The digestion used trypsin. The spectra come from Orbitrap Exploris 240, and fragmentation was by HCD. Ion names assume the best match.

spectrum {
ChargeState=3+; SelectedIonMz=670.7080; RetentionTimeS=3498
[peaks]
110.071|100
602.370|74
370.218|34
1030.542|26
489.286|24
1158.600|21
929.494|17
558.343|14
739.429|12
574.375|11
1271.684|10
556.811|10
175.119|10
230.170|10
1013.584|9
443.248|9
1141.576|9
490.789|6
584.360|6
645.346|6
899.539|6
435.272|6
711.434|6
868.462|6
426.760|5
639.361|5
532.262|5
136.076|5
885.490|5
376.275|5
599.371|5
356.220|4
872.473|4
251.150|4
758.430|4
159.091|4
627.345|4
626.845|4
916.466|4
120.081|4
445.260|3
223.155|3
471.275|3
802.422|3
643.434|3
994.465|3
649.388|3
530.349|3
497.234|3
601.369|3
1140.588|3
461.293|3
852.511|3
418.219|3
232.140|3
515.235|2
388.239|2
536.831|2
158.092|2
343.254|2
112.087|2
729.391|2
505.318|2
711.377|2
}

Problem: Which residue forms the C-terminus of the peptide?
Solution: R, arginine.

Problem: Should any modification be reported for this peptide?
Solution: Yes, namely a TMT 6/10/11-plex tag on the N-terminus.

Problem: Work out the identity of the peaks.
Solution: immonium H at 110.071, b4 at 602.370, b5^2 at 370.218, y9 at 1030.542, b3 at 489.286, y10 at 1158.600, y8 at 929.494, b5 at 739.429, a4 at 574.375, y11 at 1271.684, y1 at 175.119, intact tag at 230.170, y10-NH3 at 1141.576, b7^2 at 490.789, b4-H2O at 584.360, y5 at 645.346, a5 at 711.434, b6^2 at 426.760, y4 at 532.262, y7 at 872.473, LH internal at 251.150, y6 at 758.430, immonium W at 159.091, y11-H2O^2 at 627.345, b10^2 at 626.845, LH-CO internal at 223.155, b3-H2O at 471.275, y10-H2O at 1140.588, a3 at 461.293, b6 at 852.511, y3 at 418.219, y2 at 232.140, y4-NH3 at 515.235, b2 at 388.239, y1-NH3 at 158.092, immonium R-NH3 at 112.087

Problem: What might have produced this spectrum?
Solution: (+229.16)-ASTLHLQTGNLLNWGR
Confidence in the match: 0.99

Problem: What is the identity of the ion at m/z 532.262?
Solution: Identity of m/z 532.262: y4 - the last 4 residues (NWGR), charge 1+.

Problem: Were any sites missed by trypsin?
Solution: The peptide contains none.